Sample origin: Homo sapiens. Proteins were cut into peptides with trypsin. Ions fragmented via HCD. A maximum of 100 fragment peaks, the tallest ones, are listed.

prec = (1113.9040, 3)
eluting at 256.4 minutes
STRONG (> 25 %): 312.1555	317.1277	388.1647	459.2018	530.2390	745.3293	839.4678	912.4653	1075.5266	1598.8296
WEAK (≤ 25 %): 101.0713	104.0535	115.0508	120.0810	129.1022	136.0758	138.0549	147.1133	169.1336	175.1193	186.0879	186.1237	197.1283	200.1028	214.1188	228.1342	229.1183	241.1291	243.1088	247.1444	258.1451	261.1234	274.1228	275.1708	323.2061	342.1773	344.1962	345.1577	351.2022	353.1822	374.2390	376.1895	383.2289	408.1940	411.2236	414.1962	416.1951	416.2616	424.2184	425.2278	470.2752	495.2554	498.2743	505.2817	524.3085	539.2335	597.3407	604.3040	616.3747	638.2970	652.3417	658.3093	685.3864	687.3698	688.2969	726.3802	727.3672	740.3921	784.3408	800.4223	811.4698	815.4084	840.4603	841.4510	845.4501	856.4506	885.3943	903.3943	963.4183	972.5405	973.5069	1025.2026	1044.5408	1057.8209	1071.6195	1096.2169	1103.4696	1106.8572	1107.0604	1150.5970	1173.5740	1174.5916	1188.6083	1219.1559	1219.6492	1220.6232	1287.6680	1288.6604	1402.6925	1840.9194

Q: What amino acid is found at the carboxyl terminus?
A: Lysine (K).

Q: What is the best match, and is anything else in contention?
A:
  [Carbamyl]-AAMAAAQSGTPGPVFVELPVDVLYPYFMVQK: confident

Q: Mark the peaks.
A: {"b4": 388.1647, "b5": 459.2018, "y7": 912.4653, "b3": 317.1277, "b6": 530.2390, "y8": 1075.5266, "y13": 1598.8296, "b8": 745.3293, "PVD internal": 312.1555, "b2": 186.0879, "y21^2 isotope": 1219.6492, "imm F": 120.0810, "PGPV internal": 351.2022, "PGPVFV internal": 597.3407, "PV-28 internal": 169.1336, "PGPVF internal": 498.2743, "y9": 1188.6083, "y4": 505.2817, "PVDV internal": 411.2236, "FVE internal": 376.1895, "PVDVL internal": 524.3085, "TPGP internal": 353.1822, "PV internal": 197.1283, "PYF internal": 408.1940, "y2": 275.1708, "y21^2": 1219.1559, "y1": 147.1133, "PYFMV internal": 638.2970, "b10": 903.3943, "y2-17": 258.1451, "y10 isotope": 1288.6604, "y3": 374.2390, "y5": 652.3417, "imm M": 104.0535, "PVDVLY internal": 687.3698, "AQ internal": 200.1028, "VE internal": 229.1183, "y1-18": 129.1022, "AAA internal": 214.1188, "y10": 1287.6680, "PYFM internal": 539.2335, "y11": 1402.6925, "imm Q": 101.0713, "b7": 658.3093, "VQ internal": 228.1342, "YP internal": 261.1234, "imm Y": 136.0758, "b1": 115.0508, "VF internal": 247.1444, "b10-18": 885.3943, "y6": 815.4084, "AAAQ internal": 342.1773, "b9-18": 784.3408, "PVF internal": 344.1962, "y14^2": 856.4506, "AMA internal": 274.1228, "AMAA internal": 345.1577, "y15": 1840.9194}

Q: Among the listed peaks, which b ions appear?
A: b1, b2, b3, b4, b5, b6, b7, b8 and b10.

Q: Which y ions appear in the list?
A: y1, y2, y3, y4, y5, y6, y7, y8, y9, y10, y11, y13, y14, y15 and y21.

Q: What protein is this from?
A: 2-hydroxyacyl-CoA lyase 2 (ILVBL, A1L0T0), residues 191 to 221.